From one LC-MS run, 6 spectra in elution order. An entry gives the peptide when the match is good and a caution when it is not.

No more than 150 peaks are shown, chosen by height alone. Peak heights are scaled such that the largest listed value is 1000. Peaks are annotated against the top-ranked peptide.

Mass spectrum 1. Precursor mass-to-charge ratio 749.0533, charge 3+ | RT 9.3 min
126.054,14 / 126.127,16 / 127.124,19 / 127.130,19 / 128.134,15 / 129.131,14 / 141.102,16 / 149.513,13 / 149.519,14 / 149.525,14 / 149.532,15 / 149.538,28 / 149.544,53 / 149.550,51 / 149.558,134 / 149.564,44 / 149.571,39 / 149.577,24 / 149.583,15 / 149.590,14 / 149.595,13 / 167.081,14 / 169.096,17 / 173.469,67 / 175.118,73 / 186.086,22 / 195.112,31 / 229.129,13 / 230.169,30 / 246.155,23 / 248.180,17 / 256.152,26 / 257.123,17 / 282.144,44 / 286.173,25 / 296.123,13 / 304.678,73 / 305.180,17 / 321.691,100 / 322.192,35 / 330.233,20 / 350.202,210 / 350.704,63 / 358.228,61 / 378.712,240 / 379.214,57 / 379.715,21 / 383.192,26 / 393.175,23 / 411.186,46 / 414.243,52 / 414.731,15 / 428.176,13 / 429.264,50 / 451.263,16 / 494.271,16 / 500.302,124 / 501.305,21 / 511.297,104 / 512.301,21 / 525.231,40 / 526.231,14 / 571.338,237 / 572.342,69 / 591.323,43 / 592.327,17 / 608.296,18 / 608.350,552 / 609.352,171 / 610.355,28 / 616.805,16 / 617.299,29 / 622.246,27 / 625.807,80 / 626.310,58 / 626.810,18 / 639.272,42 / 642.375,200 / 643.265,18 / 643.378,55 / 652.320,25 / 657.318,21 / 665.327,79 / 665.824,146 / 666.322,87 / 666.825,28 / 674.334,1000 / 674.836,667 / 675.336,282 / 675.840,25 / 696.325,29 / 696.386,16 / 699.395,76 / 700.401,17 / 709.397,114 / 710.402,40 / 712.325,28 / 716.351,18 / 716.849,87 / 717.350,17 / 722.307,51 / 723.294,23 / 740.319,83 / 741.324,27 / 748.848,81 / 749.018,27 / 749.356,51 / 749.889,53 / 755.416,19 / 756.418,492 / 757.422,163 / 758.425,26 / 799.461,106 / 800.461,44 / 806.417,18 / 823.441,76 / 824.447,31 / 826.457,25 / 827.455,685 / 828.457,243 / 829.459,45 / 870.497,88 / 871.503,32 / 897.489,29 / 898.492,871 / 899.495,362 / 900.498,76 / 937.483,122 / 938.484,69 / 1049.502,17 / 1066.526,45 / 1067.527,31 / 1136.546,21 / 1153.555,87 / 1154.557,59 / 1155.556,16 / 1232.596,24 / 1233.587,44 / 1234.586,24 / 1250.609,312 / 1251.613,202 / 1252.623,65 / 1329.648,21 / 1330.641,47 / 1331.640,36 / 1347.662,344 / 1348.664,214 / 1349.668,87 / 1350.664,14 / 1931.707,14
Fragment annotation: none made
Possible sequences: none found

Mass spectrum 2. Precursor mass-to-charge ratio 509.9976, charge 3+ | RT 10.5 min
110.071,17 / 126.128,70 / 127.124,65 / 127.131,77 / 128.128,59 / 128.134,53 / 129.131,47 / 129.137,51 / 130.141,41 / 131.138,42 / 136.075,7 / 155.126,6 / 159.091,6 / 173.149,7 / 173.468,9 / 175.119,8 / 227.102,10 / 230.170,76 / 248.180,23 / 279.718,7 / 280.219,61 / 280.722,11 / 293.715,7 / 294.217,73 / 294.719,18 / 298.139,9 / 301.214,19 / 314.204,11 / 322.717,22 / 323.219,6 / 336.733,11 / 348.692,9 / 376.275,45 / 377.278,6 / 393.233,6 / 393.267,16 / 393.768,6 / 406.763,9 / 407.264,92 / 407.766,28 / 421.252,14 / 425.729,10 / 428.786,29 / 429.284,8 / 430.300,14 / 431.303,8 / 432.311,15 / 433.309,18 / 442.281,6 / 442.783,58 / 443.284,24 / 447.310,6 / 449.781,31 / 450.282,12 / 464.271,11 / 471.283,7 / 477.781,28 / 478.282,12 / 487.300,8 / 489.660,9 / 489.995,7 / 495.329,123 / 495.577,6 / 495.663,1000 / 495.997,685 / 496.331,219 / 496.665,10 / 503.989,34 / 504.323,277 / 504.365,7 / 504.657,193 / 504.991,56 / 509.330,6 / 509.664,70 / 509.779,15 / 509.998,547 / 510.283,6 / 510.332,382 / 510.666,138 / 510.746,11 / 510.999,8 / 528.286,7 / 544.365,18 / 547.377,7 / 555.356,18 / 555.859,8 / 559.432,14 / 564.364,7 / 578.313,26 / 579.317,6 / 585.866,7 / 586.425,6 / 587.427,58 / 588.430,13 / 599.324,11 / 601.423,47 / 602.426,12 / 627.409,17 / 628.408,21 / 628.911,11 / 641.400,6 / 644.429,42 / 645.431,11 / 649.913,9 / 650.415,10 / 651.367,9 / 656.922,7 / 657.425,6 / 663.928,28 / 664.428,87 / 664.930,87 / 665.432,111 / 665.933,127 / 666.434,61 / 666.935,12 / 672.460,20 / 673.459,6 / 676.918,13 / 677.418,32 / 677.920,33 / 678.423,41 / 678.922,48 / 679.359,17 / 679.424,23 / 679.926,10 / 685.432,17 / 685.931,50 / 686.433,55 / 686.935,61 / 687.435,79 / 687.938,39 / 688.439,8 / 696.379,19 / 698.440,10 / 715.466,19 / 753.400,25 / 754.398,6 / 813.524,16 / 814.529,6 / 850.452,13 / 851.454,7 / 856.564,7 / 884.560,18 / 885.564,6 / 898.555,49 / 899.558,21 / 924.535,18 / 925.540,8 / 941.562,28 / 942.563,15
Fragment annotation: none made
Possible sequences: no peptide assigned

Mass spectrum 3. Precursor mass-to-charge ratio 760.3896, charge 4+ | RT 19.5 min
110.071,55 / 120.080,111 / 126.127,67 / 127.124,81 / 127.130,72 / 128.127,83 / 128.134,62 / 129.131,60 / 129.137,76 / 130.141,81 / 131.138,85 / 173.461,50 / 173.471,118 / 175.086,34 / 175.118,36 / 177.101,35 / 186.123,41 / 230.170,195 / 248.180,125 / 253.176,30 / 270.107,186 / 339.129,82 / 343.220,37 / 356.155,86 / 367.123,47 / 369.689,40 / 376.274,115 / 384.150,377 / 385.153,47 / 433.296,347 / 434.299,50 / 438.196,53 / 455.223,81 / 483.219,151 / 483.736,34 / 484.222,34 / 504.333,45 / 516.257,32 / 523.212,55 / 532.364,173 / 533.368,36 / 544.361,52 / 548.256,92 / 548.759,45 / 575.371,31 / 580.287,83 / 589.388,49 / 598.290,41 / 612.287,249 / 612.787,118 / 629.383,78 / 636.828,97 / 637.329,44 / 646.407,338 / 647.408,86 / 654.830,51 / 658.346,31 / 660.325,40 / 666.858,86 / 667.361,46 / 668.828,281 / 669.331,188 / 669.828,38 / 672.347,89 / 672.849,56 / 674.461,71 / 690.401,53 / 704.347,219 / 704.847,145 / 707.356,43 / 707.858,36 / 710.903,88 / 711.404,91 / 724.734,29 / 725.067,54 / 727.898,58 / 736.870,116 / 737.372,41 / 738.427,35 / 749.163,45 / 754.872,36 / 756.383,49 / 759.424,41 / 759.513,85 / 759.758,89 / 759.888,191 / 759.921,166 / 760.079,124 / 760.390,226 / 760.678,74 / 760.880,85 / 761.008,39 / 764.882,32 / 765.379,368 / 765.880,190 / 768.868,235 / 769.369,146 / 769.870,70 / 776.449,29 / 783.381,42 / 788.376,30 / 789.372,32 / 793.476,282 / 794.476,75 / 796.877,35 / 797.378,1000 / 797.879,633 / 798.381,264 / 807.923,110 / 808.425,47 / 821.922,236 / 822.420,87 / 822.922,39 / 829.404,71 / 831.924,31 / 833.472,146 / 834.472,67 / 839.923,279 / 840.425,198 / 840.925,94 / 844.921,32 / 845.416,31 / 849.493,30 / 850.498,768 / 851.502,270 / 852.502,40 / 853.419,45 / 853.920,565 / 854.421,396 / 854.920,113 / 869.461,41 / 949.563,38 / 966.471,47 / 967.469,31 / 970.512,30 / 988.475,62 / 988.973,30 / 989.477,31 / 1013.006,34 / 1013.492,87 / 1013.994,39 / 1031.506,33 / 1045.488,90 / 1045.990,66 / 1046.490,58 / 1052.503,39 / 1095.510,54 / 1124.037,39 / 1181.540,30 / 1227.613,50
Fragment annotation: none made
Possible sequences: no reliable match

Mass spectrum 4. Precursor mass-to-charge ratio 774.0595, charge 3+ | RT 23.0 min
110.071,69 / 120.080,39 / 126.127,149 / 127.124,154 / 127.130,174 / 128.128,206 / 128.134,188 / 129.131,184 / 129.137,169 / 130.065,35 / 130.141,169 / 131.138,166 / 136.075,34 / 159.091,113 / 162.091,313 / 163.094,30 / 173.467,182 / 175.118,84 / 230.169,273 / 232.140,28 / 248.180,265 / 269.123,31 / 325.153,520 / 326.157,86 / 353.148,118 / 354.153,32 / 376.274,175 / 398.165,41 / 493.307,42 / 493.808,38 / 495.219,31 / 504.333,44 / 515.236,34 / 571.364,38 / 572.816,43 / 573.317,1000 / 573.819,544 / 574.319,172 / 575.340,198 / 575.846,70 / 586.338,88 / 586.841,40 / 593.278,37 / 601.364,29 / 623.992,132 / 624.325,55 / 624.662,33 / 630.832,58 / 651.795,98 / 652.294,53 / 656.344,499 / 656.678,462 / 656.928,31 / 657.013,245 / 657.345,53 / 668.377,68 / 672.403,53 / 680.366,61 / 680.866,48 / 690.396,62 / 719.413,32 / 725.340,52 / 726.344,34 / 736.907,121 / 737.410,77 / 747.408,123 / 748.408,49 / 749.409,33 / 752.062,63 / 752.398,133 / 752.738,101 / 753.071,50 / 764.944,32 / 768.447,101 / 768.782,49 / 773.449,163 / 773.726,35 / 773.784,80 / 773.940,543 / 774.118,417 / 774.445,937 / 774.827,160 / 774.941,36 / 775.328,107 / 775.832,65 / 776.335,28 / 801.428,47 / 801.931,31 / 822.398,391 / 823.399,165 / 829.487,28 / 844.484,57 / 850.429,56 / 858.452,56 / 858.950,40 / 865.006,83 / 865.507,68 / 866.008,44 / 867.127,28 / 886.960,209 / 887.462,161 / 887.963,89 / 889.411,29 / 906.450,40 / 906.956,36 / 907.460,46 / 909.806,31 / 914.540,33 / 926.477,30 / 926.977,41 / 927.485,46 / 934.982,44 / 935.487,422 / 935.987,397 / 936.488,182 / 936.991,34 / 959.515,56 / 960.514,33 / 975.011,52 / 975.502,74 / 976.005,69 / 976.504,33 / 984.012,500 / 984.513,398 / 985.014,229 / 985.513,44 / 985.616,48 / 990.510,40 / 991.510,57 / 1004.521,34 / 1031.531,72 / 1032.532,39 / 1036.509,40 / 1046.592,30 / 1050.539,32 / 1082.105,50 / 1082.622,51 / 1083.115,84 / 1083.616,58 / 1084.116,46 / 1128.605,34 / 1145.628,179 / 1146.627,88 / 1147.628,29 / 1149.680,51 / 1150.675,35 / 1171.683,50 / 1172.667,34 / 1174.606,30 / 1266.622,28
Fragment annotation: none made
Possible sequences: no reliable match

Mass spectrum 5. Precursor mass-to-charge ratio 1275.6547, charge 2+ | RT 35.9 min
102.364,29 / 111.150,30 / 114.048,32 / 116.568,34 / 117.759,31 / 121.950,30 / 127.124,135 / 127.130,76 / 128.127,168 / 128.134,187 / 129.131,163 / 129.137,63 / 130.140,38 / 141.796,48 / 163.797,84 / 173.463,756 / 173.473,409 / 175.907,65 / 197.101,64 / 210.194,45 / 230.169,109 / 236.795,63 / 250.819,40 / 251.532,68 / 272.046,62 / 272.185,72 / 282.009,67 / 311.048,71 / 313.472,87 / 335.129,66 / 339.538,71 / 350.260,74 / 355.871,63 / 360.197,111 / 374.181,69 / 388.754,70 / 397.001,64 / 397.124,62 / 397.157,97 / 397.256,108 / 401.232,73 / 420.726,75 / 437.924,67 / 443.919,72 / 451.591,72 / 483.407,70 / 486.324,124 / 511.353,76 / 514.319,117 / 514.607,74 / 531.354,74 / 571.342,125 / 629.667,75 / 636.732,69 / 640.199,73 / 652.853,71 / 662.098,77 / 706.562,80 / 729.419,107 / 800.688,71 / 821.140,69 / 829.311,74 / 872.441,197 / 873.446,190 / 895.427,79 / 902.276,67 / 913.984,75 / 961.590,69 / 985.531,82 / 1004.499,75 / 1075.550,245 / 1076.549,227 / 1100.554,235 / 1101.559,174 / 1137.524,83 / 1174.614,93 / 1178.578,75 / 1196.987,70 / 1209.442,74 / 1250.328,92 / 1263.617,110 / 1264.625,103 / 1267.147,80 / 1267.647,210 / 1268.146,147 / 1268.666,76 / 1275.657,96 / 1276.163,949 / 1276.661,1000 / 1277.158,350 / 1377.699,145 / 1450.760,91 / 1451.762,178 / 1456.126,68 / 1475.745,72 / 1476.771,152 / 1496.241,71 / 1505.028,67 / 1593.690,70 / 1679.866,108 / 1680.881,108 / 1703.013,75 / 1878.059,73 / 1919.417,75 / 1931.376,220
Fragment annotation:
ion	m/z
y3 +QGR	360.197
y10	1075.550
y11 +V	1174.614
y13 +YI	1450.760
b2 +[+229.1629]-NG	401.232
b3 +L	514.319
b4 +G	571.342
b6 +WD	872.441
b7 +L	985.531
b8 +D	1100.554
b9 +Y	1263.617
a3	486.324
p-NH3^2	1267.147
p^2	1275.657
whole tag	230.169
reporter	127.124
reporter	127.130
reporter	128.127
reporter	128.134
reporter	129.131
reporter	129.137
reporter	130.140
b6+i	873.446
y10+i	1076.549
b8+i	1101.559
b9+i	1264.625
p-NH3^2+i	1267.647
p-NH3^2+2i	1268.146
Possible sequences:
1) [+229.1629]-NGLGWDLDYIVPFAAISEQGR (firm)
PTMs: a TMT 6/10/11-plex tag on the N-terminus | From protein: Fatty acid synthase subunit alpha (CTHT_0037740, G0S866)

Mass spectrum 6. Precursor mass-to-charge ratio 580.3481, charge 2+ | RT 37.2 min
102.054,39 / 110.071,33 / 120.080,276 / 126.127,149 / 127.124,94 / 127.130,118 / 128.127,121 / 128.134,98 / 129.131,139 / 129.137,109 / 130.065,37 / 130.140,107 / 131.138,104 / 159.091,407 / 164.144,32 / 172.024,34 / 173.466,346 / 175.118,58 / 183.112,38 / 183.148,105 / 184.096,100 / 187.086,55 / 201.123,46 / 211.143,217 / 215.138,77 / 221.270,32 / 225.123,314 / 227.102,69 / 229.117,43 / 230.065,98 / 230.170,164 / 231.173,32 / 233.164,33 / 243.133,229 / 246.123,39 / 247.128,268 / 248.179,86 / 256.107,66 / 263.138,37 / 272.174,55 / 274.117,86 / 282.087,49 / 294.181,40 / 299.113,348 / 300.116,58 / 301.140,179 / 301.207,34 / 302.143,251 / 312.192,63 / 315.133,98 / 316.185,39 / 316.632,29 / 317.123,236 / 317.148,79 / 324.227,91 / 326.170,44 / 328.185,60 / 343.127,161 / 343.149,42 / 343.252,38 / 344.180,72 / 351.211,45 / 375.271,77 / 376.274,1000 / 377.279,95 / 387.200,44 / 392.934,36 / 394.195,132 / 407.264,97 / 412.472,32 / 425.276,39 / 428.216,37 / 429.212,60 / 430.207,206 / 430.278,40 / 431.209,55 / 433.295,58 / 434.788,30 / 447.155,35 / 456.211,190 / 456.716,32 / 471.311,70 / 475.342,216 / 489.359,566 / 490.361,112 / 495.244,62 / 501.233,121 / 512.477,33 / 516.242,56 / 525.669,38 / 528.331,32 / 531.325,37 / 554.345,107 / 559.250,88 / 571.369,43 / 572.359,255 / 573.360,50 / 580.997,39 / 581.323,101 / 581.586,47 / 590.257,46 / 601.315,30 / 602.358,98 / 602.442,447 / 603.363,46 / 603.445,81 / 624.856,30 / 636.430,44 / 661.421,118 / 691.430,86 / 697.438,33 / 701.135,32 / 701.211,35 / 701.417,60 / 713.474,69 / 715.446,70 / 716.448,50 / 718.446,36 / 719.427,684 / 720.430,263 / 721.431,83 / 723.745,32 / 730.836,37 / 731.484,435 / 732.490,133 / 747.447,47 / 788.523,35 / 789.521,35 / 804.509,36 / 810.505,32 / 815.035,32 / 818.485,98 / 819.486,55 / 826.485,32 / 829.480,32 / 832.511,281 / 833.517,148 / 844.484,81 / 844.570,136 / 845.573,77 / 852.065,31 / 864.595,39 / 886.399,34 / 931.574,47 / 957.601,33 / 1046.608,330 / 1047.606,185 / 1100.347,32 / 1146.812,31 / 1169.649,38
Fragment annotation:
ion	m/z
y1 +K[+229.1629]	376.274
y2 +L	489.359
y3 +L	602.442
y4 +E	731.484
y5 +L	844.570
b3 +[+42.0106]-SWL	429.212
y4-H2O	713.474
a1	102.054
imm(W)	159.091
whole tag	230.170
reporter	126.127
reporter	127.124
reporter	127.130
reporter	128.127
reporter	128.134
reporter	129.131
reporter	129.137
reporter	130.140
reporter	131.138
whole tag+i	231.173
y1+i	377.279
y2+i	490.361
y3+i	603.445
y4+i	732.490
y5+i	845.573
Possible sequences:
1) [+42.0106]-SWLELLK[+229.1629] (fair)

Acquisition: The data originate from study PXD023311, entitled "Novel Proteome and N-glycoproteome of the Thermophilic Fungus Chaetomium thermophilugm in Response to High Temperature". Organism: Thermochaetoides thermophila. Sample details: strain: CGMCC 3.17990; material: mycelium; medium: CCM medium; time: 3 days growth; temperature: 30, 50 and 55 °C mixed in one TMT set; fraction: 11. Proteolysis: trypsin. Instrument and fragmentation method: Q Exactive Plus, HCD.